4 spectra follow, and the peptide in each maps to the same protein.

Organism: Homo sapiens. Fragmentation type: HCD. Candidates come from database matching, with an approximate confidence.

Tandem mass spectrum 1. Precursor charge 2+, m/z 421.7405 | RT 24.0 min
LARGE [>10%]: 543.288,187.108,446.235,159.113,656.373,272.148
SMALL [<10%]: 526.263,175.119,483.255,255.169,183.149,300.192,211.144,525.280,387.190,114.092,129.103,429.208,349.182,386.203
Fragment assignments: 175.119 y1 +R, 349.182 y3 +SS, 446.235 y4 +P, 543.288 y5 +P, 272.148 y5²⁺, 656.373 y6 +I, 187.108 b2 +SV, 300.192 b3 +I, 429.208 y4-NH3, 525.280 y5-H2O, 526.263 y5-NH3, 159.113 a2, 183.149 internal IP-CO, 211.144 internal IP
Top candidate: SVIPPSSR
Confidence in the match: firm, 99%

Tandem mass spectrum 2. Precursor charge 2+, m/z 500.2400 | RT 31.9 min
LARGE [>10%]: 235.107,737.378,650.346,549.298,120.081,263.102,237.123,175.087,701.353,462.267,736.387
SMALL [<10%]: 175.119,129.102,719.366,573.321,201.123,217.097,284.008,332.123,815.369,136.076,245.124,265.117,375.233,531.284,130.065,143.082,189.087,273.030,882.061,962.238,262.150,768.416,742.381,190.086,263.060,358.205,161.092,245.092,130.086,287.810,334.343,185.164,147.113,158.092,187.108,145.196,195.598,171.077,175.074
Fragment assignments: 175.119 y1 +R, 262.150 y2 +S, 375.233 y3 +L, 462.267 y4 +S, 549.298 y5 +S, 650.346 y6 +T, 737.378 y7 +S, 263.102 b2 +DF, 158.092 y1-NH3, 245.124 y2-NH3, 358.205 y3-NH3, 531.284 y5-H2O, 719.366 y7-H2O, 245.092 b2-H2O, 332.123 b3-H2O, 235.107 a2, 161.092 internal ST-CO, 171.077 internal ST-H2O, 189.087 internal ST, 201.123 internal SL, 120.081 immonium F
Top candidate: DFSTSSLSR
Confidence in the match: firm, 99%

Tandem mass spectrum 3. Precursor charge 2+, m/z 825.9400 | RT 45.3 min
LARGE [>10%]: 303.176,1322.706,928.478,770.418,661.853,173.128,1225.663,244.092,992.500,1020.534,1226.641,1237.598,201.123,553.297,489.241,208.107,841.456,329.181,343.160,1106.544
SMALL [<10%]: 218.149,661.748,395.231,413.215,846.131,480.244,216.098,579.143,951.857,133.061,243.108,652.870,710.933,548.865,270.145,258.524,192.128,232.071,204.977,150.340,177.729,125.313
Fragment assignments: 303.176 y2 +QR, 489.241 y4 +AD, 770.418 y7 +PAI, 841.456 y8 +A, 928.478 y9 +S, 1225.663 y12 +PSI, 1322.706 y13 +P, 661.853 y13²⁺, 201.123 b2 +SI, 329.181 b3 +Q, 173.128 a2, 216.098 internal DQ-CO, 244.092 internal DQ, 395.231 internal PPSI, 553.297 internal PPSISA
Top candidate: SIQPPSISAPAIADQR
Confidence in the match: firm, 99%

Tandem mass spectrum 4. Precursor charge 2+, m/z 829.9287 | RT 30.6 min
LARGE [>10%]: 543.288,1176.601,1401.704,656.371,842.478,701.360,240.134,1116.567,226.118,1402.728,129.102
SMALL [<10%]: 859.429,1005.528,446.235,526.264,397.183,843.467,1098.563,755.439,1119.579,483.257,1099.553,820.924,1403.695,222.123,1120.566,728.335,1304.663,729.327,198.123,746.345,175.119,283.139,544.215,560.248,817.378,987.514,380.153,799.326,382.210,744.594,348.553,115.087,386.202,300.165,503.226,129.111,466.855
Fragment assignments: 175.119 y1 +R, 446.235 y4 +PSS, 543.288 y5 +P, 656.371 y6 +I, 755.439 y7 +V, 842.478 y8 +S, 1005.528 y9 +Y, 1119.579 y10 +N, 1176.601 y11 +G, 1304.663 y12 +Q, 1401.704 y13 +P, 701.360 y13²⁺, 483.257 b4, 817.378 b7 +GNY, 1116.567 b10 +SVI, 526.264 y5-NH3, 240.134 b2-H2O, 1098.563 b10-H2O, 820.924 prec-H2O²⁺, 198.123 internal PQ-CO, 226.118 internal PQ, 283.139 internal PQG, 397.183 internal PQGN, 560.248 internal PQGNY
Top candidate: EKPQGNYSVIPPSSR
Confidence in the match: firm, 99%

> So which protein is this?
Zinc finger MYM-type protein 5 (ZMYM5, Q9UJ78).

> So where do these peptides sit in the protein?
SIQPPSISAPAIADQR (65-80), EKPQGNYSVIPPSSR (90-104), SVIPPSSR (97-104), DFSTSSLSR (154-162).

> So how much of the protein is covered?
That is 40 of 669 residues, so 6%.